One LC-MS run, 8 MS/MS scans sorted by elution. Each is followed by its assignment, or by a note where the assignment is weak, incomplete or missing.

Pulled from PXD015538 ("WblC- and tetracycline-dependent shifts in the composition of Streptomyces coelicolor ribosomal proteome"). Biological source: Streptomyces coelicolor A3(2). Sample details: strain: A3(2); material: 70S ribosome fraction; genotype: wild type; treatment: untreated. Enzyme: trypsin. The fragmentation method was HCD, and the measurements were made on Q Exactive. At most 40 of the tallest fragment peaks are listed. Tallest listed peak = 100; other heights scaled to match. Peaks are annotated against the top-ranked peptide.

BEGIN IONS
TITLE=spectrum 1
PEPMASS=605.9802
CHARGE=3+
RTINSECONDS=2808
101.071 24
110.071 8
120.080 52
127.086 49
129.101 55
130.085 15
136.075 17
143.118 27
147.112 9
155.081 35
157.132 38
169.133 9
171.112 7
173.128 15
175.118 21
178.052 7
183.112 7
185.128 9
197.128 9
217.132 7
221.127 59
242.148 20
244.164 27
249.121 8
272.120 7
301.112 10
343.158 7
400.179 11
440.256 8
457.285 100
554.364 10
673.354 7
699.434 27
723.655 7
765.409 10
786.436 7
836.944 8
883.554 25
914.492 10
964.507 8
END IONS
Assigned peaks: y1 (175.118) | y4 (457.285) | y6 (673.354) | y7 (786.436) | y8 (914.492) | b2 (155.081) | y4-NH3 (440.256) | a2 (127.086) | int. VGD (272.120) | int. GDQ (301.112) | int. DQV (343.158) | int. VGDQ (400.179) | immonium Q (101.071) | immonium F (120.080)
Sequence: GPFTVGDQVQLTDPKGR selected as M+1
Reliability: 85%
Explained intensity: 44%
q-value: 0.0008
Measured neutral mass: 1814.919 Da (M+1 peak)
Residues whose order the peaks leave open: G1-P2, F3-V9, T12-D13, P14-G16

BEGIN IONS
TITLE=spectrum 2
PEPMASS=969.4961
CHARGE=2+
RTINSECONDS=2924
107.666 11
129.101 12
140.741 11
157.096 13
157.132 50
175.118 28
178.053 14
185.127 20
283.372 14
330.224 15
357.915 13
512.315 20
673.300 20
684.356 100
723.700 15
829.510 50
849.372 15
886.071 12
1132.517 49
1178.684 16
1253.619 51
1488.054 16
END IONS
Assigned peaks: y1 (175.118) | y6 (673.300) | y12 (1253.619) | b4 (512.315) | b6 (684.356)
Sequence: IRLEGDVPSPISPPSGC[Carbamidomethyl]R selected as M+1
Reliability: 60%
Measured neutral mass: 1936.978 Da (M+1 peak)

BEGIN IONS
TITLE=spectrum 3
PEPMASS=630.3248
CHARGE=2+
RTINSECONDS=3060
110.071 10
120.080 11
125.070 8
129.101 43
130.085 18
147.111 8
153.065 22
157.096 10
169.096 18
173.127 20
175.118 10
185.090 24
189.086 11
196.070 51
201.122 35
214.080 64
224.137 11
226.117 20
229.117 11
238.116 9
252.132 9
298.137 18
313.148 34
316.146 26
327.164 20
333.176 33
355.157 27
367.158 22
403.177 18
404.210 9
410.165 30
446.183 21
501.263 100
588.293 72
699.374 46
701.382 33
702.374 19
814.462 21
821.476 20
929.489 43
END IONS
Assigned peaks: y1 (147.111) | y3 (333.176) | y4 (404.210) | y5 (501.263) | y6 (588.293) | y7 (701.382) | y8 (814.462) | y9 (929.489) | b4 (446.183) | y1-H2O (129.101) | y1-NH3 (130.085) | y3-NH3 (316.146) | b2-H2O (214.080) | b3-H2O (313.148) | int. SP-CO (157.096) | int. PA (169.096) | int. TV-CO (173.127) | int. SP (185.090) | int. TV (201.122) | int. PAG (226.117) | int. DI (229.117) | int. PAGE (355.157)
Sequence: [Carbamyl]-STVDILSPAGEK
Reliability: 85%
Explained intensity: 67%
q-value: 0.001
Measured neutral mass: 1258.635 Da
Residues whose order the peaks leave open: S1-V3, G10-E11

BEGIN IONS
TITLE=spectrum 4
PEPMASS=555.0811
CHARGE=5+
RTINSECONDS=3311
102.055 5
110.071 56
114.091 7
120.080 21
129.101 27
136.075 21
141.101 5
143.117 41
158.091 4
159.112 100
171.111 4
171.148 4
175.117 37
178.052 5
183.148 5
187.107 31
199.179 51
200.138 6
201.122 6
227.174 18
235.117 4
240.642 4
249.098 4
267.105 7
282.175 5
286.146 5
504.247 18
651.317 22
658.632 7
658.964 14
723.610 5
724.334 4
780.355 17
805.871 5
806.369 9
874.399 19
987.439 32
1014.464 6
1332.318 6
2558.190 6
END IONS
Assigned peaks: y1 (175.117) | y5 (504.247) | y6 (651.317) | y7 (780.355) | y9 (1014.464) | y12++ (724.334) | y13++ (805.871) | y14++ (874.399) | y16++ (987.439) | y16+++ (658.632) | b2 (227.174) | y1-NH3 (158.091) | y2-NH3 (286.146) | a2 (199.179) | int. GL-CO (143.117) | int. SV-CO (159.112) | int. GL (171.111) | int. SV (187.107) | int. LS (201.122) | int. PH (235.117) | int. EH-H2O (249.098) | int. EH (267.105) | immonium E (102.055) | immonium H (110.071) | immonium F (120.080) | immonium Y (136.075) | y16+++ M+1 (658.964) | y13++ M+1 (806.369)
Sequence: LLSVVGLNPEHYNRYPHEFSGGQR selected as M+2
Reliability: 90%
Explained intensity: 87%
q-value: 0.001
Measured neutral mass: 2770.369 Da (M+2 peak)
Residues whose order the peaks leave open: S3-N8, P9-E10, N13-Y15, P16-H17, S20-Q23

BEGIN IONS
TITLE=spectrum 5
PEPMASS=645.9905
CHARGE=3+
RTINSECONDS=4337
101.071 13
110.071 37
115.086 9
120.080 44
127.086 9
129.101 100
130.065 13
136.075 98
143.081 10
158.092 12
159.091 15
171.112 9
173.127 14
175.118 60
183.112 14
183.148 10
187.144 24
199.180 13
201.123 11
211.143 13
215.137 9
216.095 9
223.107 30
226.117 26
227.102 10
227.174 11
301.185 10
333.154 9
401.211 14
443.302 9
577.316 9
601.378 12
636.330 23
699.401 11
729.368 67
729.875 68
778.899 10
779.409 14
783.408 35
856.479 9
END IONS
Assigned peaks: y1 (175.118) | y3 (401.211) | y6 (783.408) | y10++ (636.330) | y11++ (729.368) | y12++ (778.899) | b3 (216.095) | y1-NH3 (158.092) | a2 (101.071) | int. PE (227.102) | int. GFQ (333.154) | immonium F (120.080) | immonium Y (136.075) | immonium W (159.091) | y11++ M+1 (729.875)
Sequence: AGSYVWGFQRPWVPER selected as M+1
Reliability: 90%
Explained intensity: 53%
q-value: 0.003
Measured neutral mass: 1934.950 Da (M+1 peak)
Residues whose order the peaks leave open: A1-S3, G7-R10, P11-V13, P14-E15

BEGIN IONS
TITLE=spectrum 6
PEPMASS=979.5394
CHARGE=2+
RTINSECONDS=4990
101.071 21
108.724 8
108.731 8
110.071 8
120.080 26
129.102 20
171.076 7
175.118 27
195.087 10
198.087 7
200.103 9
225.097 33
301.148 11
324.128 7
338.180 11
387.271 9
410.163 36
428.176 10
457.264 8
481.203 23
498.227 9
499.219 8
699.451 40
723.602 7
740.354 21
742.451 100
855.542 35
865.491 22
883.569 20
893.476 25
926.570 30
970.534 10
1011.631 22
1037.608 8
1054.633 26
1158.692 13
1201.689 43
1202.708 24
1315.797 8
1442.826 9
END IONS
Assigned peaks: y1 (175.118) | y3 (387.271) | y6 (742.451) | y7 (855.542) | y8 (926.570) | y9 (1054.633) | y10 (1201.689) | y12 (1442.826) | y9-NH3 (1037.608) | b2-H2O (198.087) | b4-NH3 (428.176) | b5-H2O (498.227) | b5-NH3 (499.219) | b7-NH3 (740.354) | a1 (101.071) | p-H2O++ (970.534) | int. AQ (200.103) | int. QTA (301.148) | immonium F (120.080)
Sequence: QSQTAQLFQALPSK[Carbamyl]LVR
Reliability: 75%
Measured neutral mass: 1957.064 Da

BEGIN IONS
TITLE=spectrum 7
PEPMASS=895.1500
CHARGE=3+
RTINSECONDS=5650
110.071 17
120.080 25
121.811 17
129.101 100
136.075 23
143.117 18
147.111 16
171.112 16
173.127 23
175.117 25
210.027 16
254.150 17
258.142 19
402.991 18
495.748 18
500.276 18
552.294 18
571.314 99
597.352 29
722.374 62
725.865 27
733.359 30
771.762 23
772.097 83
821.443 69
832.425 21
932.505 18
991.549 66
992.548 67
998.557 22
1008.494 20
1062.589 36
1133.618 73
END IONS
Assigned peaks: y1 (175.117) | y6 (722.374) | y7 (821.443) | y9 (991.549) | y10 (1062.589) | y11 (1133.618) | b5 (597.352) | b15++ (725.865) | b2-NH3++ (120.080) | immonium Y (136.075) | y9 M+1 (992.548)
Sequence: VRIPMPGGAESLNAGVAAGIVLYEAAR selected as M+1
Reliability: 90%
Explained intensity: 44%
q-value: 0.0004
Measured neutral mass: 2682.428 Da (M+1 peak)
Residues whose order the peaks leave open: V1-M5, P6-G15, G19-I20, L22-A26

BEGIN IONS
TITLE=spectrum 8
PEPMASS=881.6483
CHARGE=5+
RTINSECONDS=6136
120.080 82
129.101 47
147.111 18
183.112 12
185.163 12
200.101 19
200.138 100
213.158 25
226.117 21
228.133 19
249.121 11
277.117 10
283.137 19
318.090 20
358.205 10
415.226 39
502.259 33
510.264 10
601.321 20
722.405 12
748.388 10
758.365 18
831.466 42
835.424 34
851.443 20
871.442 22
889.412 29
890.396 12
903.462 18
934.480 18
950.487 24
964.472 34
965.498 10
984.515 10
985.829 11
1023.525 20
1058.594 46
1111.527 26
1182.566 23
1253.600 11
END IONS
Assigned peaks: y1 (147.111) | y3 (358.205) | y4 (415.226) | y5 (502.259) | y6 (601.321) | y7 (748.388) | y8 (835.424) | y9 (964.472) | y10 (1111.527) | y11 (1182.566) | y12 (1253.600) | b2 (228.133) | b9 (1058.594) | b18++ (1023.525) | y1-H2O (129.101) | b17-NH3++ (965.498) | a2 (200.138) | int. VL-CO (185.163) | int. QA (200.101) | int. VL (213.158) | int. PQ (226.117) | int. FT (249.121) | int. FE (277.117) | int. PGQ (283.137) | int. SDD (318.090) | int. PGQLN (510.264) | immonium F (120.080)
Sequence: NLPQIHILEPGQLNTYDVLVSDDVVFTQAAFESFVSGPNK selected as M+2
Reliability: 90%
Explained intensity: 75%
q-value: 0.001
Measured neutral mass: 4403.205 Da (M+2 peak)
Residues whose order the peaks leave open: N1-L2, P3-E9, P10-V18, L19-Q28, P38-N39